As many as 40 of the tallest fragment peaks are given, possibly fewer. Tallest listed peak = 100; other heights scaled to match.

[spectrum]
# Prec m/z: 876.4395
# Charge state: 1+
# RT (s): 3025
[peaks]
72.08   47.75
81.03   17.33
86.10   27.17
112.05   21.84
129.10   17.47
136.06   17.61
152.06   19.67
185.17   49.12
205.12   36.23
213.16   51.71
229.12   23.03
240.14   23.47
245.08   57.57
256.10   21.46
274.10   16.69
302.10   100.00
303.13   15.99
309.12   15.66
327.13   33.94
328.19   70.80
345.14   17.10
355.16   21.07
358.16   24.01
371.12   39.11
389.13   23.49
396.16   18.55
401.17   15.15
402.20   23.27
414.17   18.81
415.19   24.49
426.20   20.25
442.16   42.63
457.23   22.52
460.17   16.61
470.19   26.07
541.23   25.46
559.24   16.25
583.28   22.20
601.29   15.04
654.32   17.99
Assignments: y_2 at 205.12, b_2 at 213.16, b_3 at 328.19, b_4 at 457.23, b_6 at 601.29, y_5-H2O at 402.20, b_6-H2O at 583.28, b_7-H2O at 654.32, a_2 at 185.17, internal-EGS-H2O at 256.10, internal-EGS at 274.10, internal-DEG at 302.10, internal-GSAS at 303.13, internal-EGSA at 345.14, internal-LDE at 358.16, internal-DEGS at 389.13, internal-LDEG at 415.19, immonium V at 72.08, immonium L/I at 86.10
Peptide call: VLDEGSASV 99%
Precursor error: +9.8 ppm | Matched intensity: 55% | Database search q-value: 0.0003 | Taxon: Homo sapiens | Precursor neutral mass: 875.432 Da | Order not fixed by the main ion series: V1-L2, G5-S6, S8-V9

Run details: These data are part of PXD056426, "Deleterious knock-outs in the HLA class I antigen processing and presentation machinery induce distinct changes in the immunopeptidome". Sample organism: Homo sapiens. Sample conditions: strain: HAP1; material: cultured cells; extract: HLA class I immunopeptides (W6/32 immunoprecipitation). These are peptides measured without any protease digest. MS2 spectra: HCD, acquired on Q Exactive HF.